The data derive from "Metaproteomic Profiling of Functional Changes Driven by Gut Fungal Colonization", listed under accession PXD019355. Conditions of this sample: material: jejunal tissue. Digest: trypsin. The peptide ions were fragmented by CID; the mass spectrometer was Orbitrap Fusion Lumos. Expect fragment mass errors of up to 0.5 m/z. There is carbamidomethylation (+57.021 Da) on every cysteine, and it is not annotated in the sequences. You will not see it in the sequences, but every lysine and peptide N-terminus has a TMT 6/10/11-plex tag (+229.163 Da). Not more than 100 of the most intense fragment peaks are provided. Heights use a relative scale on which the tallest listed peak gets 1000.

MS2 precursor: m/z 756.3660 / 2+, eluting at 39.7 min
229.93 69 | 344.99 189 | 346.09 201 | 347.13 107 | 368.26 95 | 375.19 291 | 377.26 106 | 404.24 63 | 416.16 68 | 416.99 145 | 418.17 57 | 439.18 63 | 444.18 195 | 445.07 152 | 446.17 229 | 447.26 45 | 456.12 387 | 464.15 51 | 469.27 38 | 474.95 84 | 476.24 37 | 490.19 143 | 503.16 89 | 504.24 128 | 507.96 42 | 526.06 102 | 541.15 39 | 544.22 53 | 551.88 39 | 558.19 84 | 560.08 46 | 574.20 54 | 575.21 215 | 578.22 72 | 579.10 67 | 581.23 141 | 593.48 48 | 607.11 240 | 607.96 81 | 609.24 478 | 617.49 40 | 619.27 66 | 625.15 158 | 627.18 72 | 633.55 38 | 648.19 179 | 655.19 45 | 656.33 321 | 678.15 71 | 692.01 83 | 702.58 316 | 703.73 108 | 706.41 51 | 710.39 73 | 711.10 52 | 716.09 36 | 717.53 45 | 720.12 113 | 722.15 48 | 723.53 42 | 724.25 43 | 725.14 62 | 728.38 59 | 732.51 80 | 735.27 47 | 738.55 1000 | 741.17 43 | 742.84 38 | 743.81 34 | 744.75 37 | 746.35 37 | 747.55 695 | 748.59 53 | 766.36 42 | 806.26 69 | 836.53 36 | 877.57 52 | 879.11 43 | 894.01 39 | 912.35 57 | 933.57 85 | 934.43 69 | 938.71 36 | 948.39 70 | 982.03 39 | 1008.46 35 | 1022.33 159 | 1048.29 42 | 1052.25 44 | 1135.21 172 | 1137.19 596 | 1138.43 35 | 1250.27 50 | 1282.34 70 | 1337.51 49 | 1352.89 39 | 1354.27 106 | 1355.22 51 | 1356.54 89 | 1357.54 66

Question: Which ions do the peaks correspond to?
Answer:
375.19 → y3 +LSR
490.19 → y4 +D
619.27 → y5 +E
1048.29 → y10
1135.21 → y11 +S
377.26 → b1 +F
464.15 → b2 +S
578.22 → b3 +N
692.01 → b5 +GG
806.26 → b6 +N
1022.33 → b8 +SE
1137.19 → b9 +D
1337.51 → b11 +LS
446.17 → b2-H2O
607.11 → a4
747.55 → precursor-H2O²⁺
447.26 → b2-H2O 13C

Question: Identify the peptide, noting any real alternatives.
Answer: FSNGGNSEDLSR (prob. 0.99)

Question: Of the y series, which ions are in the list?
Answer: y3, y4, y5, y10 and y11.

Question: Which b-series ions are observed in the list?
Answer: b1, b2, b3, b5, b6, b8, b9 and b11.

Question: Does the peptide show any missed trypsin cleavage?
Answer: No, none.